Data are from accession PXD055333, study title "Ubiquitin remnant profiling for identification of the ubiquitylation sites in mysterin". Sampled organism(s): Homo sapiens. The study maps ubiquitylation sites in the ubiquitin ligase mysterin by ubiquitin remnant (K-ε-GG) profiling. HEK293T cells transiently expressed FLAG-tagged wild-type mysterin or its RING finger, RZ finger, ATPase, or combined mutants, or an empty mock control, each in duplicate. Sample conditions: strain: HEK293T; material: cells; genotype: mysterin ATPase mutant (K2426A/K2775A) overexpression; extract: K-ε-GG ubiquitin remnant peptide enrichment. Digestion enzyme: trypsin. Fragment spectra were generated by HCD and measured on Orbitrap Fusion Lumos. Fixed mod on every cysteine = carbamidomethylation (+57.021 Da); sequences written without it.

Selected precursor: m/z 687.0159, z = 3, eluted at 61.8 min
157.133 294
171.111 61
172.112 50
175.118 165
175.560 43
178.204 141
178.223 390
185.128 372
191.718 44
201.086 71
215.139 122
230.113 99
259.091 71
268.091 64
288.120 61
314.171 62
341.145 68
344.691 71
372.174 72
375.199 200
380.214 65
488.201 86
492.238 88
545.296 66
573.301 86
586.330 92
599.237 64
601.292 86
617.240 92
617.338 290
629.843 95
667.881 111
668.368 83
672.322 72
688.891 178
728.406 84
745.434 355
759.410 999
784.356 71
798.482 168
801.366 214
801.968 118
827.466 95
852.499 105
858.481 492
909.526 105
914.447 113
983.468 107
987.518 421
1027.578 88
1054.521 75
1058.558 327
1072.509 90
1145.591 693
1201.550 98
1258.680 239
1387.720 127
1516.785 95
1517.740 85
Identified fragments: 175.118 (y1 +R) | 375.199 (y3 +AE) | 617.338 (y4 +K(+114.04)) | 344.691 (y5 2+ +A) | 759.410 (y6 +A) | 380.214 (y6 2+) | 858.481 (y7 +V) | 987.518 (y8 +E) | 1058.558 (y9 +A) | 1145.591 (y10 +S) | 573.301 (y10 2+) | 1258.680 (y11 +I) | 629.843 (y11 2+) | 1387.720 (y12 +E) | 185.128 (b2 +LA) | 314.171 (b3 +E) | 672.322 (b6 +TQE) | 801.366 (b7 +E) | 914.447 (b8 +I) | 1072.509 (b10 +SA) | 1201.550 (b11 +E) | 983.468 (b9-H2O) | 1054.521 (b10-H2O) | 157.133 (a2) | 201.086 (int AE) | 230.113 (int TQ) | 259.091 (int EE) | 288.120 (int SAE) | 372.174 (int EEI) | 488.201 (int ETQE)
Suggested sequence: LAETQEEISAEVAAK(+114.04)AER [confident, 99%]
Modifications: a diglycine remnant of ubiquitin on K15
Molecular formula: C85H143N25O34
Calculated monoisotopic mass: 2058.0229 Da
Precursor mass error: +1.4 ppm
Matched intensity: 66%
Backbone bonds with an ion: 13 of 17
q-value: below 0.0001
Protein: Putative RNA-binding protein Luc7-like 2 (LUC7L2, Q9Y383)
Protein positions: 108-125
Observed mass: 2058.026 Da
Order taken from the database: L1-A2, T4-E6, A16-E17